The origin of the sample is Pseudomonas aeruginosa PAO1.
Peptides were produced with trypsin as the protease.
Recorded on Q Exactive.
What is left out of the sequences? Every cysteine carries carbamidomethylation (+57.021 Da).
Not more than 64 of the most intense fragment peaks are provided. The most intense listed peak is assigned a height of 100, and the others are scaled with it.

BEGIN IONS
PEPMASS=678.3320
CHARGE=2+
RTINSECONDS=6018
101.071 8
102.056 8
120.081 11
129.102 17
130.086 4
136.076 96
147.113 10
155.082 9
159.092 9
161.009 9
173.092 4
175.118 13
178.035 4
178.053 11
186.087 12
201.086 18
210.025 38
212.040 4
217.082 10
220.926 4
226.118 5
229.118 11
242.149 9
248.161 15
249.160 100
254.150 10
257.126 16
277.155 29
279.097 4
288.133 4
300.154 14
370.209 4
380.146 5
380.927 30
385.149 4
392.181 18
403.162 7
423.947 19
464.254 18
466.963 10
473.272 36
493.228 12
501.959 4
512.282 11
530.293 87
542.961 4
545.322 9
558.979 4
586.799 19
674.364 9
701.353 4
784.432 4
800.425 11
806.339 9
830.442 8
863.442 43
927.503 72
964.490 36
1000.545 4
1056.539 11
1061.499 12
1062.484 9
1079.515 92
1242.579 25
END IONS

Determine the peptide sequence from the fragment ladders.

With a charge of 2+, the precursor at m/z 678.3320 amounts to 1354.649 Da as a neutral molecule.

y series read C-terminus first; origin at water plus a proton (19.018):
y1 147.113: +128.095 = K
y2 248.161: +101.048 = T
y4 473.272: +225.111 = a gap, perhaps P + Q
y5 530.293: +57.021 = G
y7 863.442: +333.149 = a gap, perhaps F + W
y8 964.490: +101.048 = T
y9 1079.515: +115.025 = D
y10 1242.579: +163.064 = Y
From the last y ion to the whole peptide (MH+): 113.08 = L/I

The b ions, taken from the N-terminus, build up from a proton (1.007):
b2 277.155: +276.148 = a gap, perhaps L/I + Y
b3 392.181: +115.026 = D
b4 493.228: +101.047 = T

These singly charged ions give only part of the sequence: LYDT[333.149 Da]G[225.111 Da]TK. L is written for L/I.

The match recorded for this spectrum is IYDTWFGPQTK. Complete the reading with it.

333.149: WF, 333.148 by calculation
225.111: PQ, 225.111 by calculation
Its calculated mass is 1354.656 Da, and the precursor gives 1354.649.

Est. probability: 0.90
Assignments: [(101.07, "imm. Q"), (120.08, "imm. F"), (129.10, "y1-H2O+"), (130.09, "y1-NH3+"), (136.08, "imm. Y"), (147.11, "y1+"), (155.08, "internal GP"), (159.09, "imm. W"), (217.08, "internal DT"), (226.12, "internal PQ"), (248.16, "y2+"), (249.16, "a2+"), (277.16, "b2+"), (279.10, "internal YD"), (288.13, "internal TW"), (380.15, "internal YDT"), (385.15, "internal DTW-H2O"), (392.18, "b3+"), (403.16, "internal DTW"), (473.27, "y4+"), (493.23, "b4+"), (512.28, "y5-H2O+"), (530.29, "y5+"), (863.44, "y7+"), (964.49, "y8+"), (1061.50, "y9-H2O+"), (1062.48, "y9-NH3+"), (1079.52, "y9+"), (1242.58, "y10+")]